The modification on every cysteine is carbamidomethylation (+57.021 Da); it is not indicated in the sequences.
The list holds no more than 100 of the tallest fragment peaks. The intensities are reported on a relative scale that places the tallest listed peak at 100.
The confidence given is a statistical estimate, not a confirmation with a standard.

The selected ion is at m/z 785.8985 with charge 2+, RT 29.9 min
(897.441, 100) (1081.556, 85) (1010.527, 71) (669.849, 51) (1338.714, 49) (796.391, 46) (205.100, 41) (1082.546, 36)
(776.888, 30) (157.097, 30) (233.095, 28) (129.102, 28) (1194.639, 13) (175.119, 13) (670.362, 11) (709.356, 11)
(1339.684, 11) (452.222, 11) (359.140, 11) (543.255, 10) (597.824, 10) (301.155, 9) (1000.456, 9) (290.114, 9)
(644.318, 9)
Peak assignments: y(1) +R 175.119, y(3) +NY 452.222, y(5) +KE 709.356, y(6) +S 796.391, y(7) +T 897.441, y(8) +L 1010.527, y(9) +A 1081.556, y(10) +L 1194.639, y(10)(2+) 597.824, y(12) +GS 1338.714, y(12)(2+) 669.849, b(2) +TM 233.095, b(3) +G 290.114, b(4)-H2O 359.140, b(6)-H2O 543.255, a(2) 205.100, p-H2O(2+) 776.888
Call: TMGSLALTSKENYR (99%)
Modifications: none; Chemical formula: C66H111N19O23S; Monoisotopic mass: 1569.7821 Da; Precursor error: +0.2 ppm; Bonds covered: 10 of 13; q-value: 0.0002; Observed mass: 1569.782 Da; Residues the ladder does not order: T1-M2, K10-E11, N12-Y13

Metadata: The protease here was trypsin. The peptides were measured on Q Exactive HF.